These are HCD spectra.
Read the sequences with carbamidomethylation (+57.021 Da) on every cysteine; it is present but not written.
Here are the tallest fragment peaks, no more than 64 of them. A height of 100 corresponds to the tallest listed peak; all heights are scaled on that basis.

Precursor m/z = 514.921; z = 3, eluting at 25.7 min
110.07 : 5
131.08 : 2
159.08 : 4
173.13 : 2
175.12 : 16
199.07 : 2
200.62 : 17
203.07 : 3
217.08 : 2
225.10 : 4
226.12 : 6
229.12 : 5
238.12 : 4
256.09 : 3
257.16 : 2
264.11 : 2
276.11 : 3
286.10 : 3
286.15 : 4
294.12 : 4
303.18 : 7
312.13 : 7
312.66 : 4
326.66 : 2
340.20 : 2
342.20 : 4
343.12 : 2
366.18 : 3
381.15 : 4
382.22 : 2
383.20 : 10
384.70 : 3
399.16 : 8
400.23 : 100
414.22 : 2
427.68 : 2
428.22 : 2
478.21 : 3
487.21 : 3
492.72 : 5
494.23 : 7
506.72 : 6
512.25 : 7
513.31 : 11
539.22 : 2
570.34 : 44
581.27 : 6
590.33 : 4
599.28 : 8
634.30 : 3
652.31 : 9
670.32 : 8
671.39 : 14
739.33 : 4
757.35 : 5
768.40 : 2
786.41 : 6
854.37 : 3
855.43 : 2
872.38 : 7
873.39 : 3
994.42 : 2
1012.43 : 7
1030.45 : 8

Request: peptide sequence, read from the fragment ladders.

Precursor at m/z 514.921 and 3+, hence neutral mass 1541.741 Da.

y ladder as read from the C-terminus, with water plus a proton (19.018) as the base:
y1 175.12: +156.10 = R
y2 303.18: +128.06 = Q
y3 400.23: +97.05 = P
y4 513.31: +113.08 = L/I
y5 570.34: +57.03 = G
y6 671.39: +101.05 = T
y7 786.41: +115.02 = D
Spacing between the final y ion and MH+: 756.34 = a gap that this step does not resolve

b series | from N-terminus | start H+ (1.007):
b ion 312.13: +311.12 = a gap that this step does not resolve
b ion 399.16: +87.03 = S
b ion 512.25: +113.09 = L/I
b ion 599.28: +87.03 = S
b ion 670.32: +71.04 = A
b ion 757.35: +87.03 = S
b ion 872.38: +115.03 = D
b ion 1030.45: +158.07 = a gap that fits A + S, or G + T (order open)

Partial sequence: <gap 311.12>SLSASDTGLPQR. Mass does not tell L from I, so L stands for either.

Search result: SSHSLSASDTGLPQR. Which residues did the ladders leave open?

SSH accounts for the 311.12 gap (calc. 311.123).
The peptide's calculated mass is 1541.743 Da.

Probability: 99%
Assignments: 110.07 (immonium H), 131.08 (int(SA-CO)), 159.08 (int(SA)), 175.12 (y_1), 199.07 (int(DT-H2O)), 200.62 (y_3 2+), 203.07 (int(SD)), 217.08 (int(DT)), 225.10 (int(SH)), 226.12 (int(PQ)), 257.16 (y_4 2+), 286.15 (y_2-NH3), 294.12 (b_3-H2O), 303.18 (y_2), 312.13 (b_3), 326.66 (b_7-H2O 2+), 381.15 (b_4-H2O), 382.22 (y_3-H2O), 383.20 (y_3-NH3), 384.70 (y_7-H2O 2+), 399.16 (b_4), 400.23 (y_3), 427.68 (b_9-H2O 2+), 428.22 (y_8-H2O 2+), 478.21 (b_10-H2O 2+), 487.21 (b_10 2+), 494.23 (b_5-H2O), 506.72 (b_11-H2O 2+), 512.25 (b_5), 513.31 (y_4), 570.34 (y_5), 581.27 (b_6-H2O), 599.28 (b_6), 652.31 (b_7-H2O), 670.32 (b_7), 671.39 (y_6), 739.33 (b_8-H2O), 757.35 (b_8), 768.40 (y_7-H2O), 786.41 (y_7), 854.37 (b_9-H2O), 855.43 (y_8-H2O), 872.38 (b_9), 1012.43 (b_11-H2O), 1030.45 (b_11)